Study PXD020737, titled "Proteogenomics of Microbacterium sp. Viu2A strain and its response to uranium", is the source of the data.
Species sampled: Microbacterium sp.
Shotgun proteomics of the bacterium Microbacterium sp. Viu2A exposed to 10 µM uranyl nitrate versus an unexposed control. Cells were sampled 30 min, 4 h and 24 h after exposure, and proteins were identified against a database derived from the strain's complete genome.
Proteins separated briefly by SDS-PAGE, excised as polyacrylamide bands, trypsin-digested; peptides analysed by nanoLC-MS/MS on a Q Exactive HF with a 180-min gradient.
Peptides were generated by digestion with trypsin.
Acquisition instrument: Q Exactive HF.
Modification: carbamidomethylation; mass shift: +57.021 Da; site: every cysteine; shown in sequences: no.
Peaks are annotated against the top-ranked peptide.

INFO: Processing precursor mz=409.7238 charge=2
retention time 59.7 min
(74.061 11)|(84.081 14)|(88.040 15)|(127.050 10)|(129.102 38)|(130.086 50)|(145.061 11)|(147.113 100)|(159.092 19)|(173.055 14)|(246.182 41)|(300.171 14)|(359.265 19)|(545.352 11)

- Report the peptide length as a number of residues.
  It has 7 residues.

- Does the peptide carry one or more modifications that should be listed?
  No.

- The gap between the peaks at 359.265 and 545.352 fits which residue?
  The gap amounts to 186.087; the matching residue is tryptophan (W) at residue mass 186.079.

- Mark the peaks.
  y1 = 147.113, y2 = 246.182, y3 = 359.265, y4 = 545.352, b2 = 173.055, y1-H2O = 129.102, y1-NH3 = 130.086, a1 = 88.040, a2 = 145.061, internal-WL = 300.171, immonium T = 74.061, immonium K-NH3 = 84.081, immonium W = 159.092

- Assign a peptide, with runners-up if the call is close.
  DGTWLVK
Assignment confidence: near certain
Other possibilities: none in contention

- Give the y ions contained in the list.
  y1, y2, y3 and y4.

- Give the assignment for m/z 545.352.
  What appears at m/z 545.352 is y4, namely the last 4 residues (WLVK), charge 1+.

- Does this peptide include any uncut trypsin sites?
  No, none.